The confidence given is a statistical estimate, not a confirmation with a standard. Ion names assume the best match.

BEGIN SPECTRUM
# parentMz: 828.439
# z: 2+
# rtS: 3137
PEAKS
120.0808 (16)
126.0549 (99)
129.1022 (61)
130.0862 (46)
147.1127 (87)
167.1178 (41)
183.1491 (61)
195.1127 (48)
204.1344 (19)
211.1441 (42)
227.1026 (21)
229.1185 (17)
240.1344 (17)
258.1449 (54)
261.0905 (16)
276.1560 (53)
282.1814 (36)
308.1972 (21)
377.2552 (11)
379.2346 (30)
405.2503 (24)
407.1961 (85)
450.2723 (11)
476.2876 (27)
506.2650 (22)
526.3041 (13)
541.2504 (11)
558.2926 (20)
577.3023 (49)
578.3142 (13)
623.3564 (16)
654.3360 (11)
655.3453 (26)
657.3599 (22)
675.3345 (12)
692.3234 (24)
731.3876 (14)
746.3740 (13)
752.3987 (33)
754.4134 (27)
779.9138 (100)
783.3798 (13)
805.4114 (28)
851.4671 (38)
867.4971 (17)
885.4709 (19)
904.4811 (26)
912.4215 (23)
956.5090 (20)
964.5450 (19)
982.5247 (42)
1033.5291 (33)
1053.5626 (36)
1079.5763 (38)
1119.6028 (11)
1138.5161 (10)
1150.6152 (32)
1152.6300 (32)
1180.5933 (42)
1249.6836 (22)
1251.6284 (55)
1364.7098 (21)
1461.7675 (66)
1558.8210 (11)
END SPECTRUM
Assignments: 147.1127 is y1; 276.1560 is y2; 407.1961 is y3; 506.2650 is y4; 577.3023 is y5; 692.3234 is y6; 805.4114 is y7; 904.4811 is y8; 1033.5291 is y9; 1180.5933 is y10; 1251.6284 is y11; 1364.7098 is y12; 1461.7675 is y13; 731.3876 is y13 2+; 1558.8210 is y14; 779.9138 is y14 2+; 195.1127 is b2; 405.2503 is b4; 476.2876 is b5; 623.3564 is b6; 752.3987 is b7; 851.4671 is b8; 964.5450 is b9; 1079.5763 is b10; 1150.6152 is b11; 1249.6836 is b12; 129.1022 is y1-H2O; 130.0862 is y1-NH3; 258.1449 is y2-H2O; 167.1178 is a2; 377.2552 is a4; 183.1491 is PL-CO internal; 211.1441 is PL internal; 229.1185 is EV internal; 261.0905 is ME internal; 282.1814 is PLA internal; 308.1972 is PPL internal; 379.2346 is PPLA internal; 526.3041 is PPLAF internal; 558.2926 is PLAFE internal; 655.3453 is PPLAFE internal; 657.3599 is PLAFEV internal; 120.0808 is imm. F
Rank 1: PPPLAFEVLDAVMEK, 99%
Modified residues: none
Calculated mass: 1654.8640 Da
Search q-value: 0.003
Peptide ends: one end was not made by the enzyme
Order not fixed by the main ion series: none

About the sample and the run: Protein cleavage by trypsin. Instrument: Q Exactive HF; fragmentation: HCD.